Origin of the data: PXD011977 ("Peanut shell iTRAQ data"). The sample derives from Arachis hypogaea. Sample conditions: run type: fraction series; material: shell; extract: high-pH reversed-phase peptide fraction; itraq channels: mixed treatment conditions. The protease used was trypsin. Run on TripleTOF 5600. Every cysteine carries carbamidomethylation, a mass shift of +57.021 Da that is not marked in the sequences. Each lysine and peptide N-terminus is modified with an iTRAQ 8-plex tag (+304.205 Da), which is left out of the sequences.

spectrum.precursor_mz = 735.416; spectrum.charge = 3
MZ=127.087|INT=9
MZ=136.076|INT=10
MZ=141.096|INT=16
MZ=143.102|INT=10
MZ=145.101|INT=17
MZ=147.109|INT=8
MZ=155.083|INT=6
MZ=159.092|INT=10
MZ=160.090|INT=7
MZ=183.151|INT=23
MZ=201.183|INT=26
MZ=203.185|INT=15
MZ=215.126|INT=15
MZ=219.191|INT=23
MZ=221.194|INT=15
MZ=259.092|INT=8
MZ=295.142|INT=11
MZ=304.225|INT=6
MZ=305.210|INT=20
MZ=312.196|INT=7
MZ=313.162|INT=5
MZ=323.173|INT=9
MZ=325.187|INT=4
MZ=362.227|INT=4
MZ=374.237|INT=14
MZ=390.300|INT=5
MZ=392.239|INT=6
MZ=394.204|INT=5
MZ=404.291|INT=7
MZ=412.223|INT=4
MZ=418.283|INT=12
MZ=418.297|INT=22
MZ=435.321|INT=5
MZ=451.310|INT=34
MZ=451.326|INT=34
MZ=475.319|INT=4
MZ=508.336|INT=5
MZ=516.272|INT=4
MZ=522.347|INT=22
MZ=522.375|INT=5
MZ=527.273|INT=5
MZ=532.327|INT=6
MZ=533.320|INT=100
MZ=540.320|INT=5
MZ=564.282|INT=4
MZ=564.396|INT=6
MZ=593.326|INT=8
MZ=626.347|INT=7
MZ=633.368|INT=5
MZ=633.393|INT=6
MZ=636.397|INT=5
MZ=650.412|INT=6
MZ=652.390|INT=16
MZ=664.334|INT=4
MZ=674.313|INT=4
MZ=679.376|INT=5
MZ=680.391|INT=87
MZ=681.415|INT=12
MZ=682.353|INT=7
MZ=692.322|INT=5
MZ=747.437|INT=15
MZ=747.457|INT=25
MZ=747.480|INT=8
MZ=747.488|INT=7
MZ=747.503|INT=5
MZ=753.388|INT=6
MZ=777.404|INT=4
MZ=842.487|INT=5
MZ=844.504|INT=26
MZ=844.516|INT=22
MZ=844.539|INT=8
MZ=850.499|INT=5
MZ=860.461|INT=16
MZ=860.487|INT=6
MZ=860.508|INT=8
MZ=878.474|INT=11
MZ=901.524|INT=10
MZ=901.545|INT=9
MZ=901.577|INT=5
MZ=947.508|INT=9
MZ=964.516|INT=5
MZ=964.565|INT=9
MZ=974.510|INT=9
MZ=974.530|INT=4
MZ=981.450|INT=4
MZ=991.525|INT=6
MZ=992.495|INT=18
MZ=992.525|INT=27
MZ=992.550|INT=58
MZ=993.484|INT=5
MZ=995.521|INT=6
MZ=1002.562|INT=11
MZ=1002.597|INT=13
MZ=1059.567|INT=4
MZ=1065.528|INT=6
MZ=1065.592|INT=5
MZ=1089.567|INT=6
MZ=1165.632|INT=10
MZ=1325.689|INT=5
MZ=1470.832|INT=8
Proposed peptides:
- LDFPTNPITGPPQAK (99%)
Modified residues: only the fixed ones | Chemical formula: C87[13C]14H162N24[15N]2O28 | Theoretical neutral mass: 2203.2462 Da | Explained intensity: 38% | Backbone bonds with an ion: 12 of 14 | Precursor neutral mass: 2203.226 Da | Order not shown by the fragments: P4-N6
Fragment assignments: 451.326 y1 | 522.347 y2 | 650.412 y3 | 747.457 y4 | 374.237 y4²⁺ | 844.516 y5 | 901.545 y6 | 1002.597 y7 | 418.297 b1 | 533.320 b2 | 680.391 b3 | 992.525 b6 | 1089.567 b7 | 633.393 y3-NH3 | 860.487 b5-H2O | 974.530 b6-H2O | 390.300 a1 | 652.390 a3 | 323.173 int PPQ | 325.187 int NPI | 394.204 int PPQA | 305.210 whole tag